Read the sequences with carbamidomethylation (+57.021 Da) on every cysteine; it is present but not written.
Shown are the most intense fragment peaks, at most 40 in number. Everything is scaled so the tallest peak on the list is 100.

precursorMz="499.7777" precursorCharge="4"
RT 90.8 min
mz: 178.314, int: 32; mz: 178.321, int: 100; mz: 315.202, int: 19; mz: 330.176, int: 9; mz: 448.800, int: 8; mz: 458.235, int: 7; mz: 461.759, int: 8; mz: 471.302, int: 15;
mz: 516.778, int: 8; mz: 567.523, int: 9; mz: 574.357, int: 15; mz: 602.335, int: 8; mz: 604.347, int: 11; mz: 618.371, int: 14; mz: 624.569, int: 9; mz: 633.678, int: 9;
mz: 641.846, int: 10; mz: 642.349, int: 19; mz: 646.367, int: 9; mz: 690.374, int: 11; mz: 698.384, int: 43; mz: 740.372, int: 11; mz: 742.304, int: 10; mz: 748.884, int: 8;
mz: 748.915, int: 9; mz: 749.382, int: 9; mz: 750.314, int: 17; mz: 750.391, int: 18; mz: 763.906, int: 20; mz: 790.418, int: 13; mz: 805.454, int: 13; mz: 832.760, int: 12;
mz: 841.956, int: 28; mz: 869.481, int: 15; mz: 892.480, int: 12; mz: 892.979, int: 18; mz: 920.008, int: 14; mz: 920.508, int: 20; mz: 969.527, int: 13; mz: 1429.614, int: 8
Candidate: VPTRFDGEILHITLQTR [0.90]
Calculated mass: 1995.0902 Da
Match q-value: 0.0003
Explained peaks:
mz,ion
698.384,y12(2+)
841.956,z14(2+)
920.508,c16(2+) isotope
763.906,z13(2+)
315.202,c3
892.979,z15(2+) isotope
869.481,c15(2+)
471.302,c4
920.008,c16(2+)
618.371,c5
805.454,c14(2+)
790.418,c7
892.480,z15(2+)
690.374,z12(2+)
604.347,z10(2+)
641.846,c11(2+)
748.915,c13(2+)
516.778,c9(2+)
602.335,z5

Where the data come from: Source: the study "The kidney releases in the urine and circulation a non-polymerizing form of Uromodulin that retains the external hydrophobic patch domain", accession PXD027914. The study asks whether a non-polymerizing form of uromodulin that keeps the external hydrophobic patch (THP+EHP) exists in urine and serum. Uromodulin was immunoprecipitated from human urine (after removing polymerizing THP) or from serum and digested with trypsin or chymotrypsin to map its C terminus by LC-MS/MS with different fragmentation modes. Conditions of this sample: organism: Homo sapiens; method: Orbitrap Fusion Lumos, trypsin digest, EThcD. Cleavage enzyme: trypsin. The peptide ions were fragmented by EThcD.